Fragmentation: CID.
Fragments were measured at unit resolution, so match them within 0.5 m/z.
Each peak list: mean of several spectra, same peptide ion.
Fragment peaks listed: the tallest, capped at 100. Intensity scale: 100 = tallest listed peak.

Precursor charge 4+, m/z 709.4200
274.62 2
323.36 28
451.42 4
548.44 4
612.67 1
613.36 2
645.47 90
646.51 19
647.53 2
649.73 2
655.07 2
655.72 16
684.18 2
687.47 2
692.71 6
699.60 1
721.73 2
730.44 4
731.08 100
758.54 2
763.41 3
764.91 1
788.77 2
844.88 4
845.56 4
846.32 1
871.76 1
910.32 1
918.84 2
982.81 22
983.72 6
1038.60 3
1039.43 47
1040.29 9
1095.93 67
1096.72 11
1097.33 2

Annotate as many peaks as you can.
[(451.42, "y1 +K[iTRAQ8plex]"), (548.44, "y2 +P"), (645.47, "y3 +P"), (323.36, "y3++"), (758.54, "y4 +L"), (731.08, "b7++"), (844.88, "b9++ +DI"), (982.81, "b11++ +FQ"), (1039.43, "b12++ +L"), (1095.93, "b13++ +L"), (1038.60, "b4-H2O"), (646.51, "y3 M+1")]

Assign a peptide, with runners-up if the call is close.
1. [iTRAQ8plex]-GFK[iTRAQ8plex]DQIYDIFQLLPPK[iTRAQ8plex] [firm, 99%]